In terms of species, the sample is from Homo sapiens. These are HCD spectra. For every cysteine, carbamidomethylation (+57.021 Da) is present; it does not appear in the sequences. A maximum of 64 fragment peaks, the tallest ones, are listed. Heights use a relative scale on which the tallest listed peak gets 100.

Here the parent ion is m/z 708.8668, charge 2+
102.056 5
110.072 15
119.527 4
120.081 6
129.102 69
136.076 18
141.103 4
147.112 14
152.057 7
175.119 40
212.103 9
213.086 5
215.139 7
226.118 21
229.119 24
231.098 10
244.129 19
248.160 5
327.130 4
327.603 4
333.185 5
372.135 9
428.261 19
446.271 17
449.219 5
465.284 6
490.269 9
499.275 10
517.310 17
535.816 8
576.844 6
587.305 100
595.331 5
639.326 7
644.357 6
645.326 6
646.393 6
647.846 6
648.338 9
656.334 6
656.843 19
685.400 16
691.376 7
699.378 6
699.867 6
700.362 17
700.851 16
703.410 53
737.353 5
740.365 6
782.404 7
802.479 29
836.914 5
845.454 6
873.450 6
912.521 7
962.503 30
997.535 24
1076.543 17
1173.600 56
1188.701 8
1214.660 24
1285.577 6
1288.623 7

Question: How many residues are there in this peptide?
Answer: The peptide is 13 residues long.

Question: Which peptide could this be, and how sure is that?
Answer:
- KDPNCVGTVLASR, high

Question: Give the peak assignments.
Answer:
175.119 → y1
212.103 → internal-PN
213.086 → internal-DP
226.118 → b2-H2O
244.129 → b2
327.130 → internal-DPN
333.185 → y3
372.135 → internal-PNC
428.261 → y4-H2O
446.271 → y4
587.305 → y11++
646.393 → y6
685.400 → y7-H2O
699.867 → precursor-H2O++
700.362 → precursor-NH3++
703.410 → y7
802.479 → y8
962.503 → y9
1076.543 → y10
1173.600 → y11
1288.623 → y12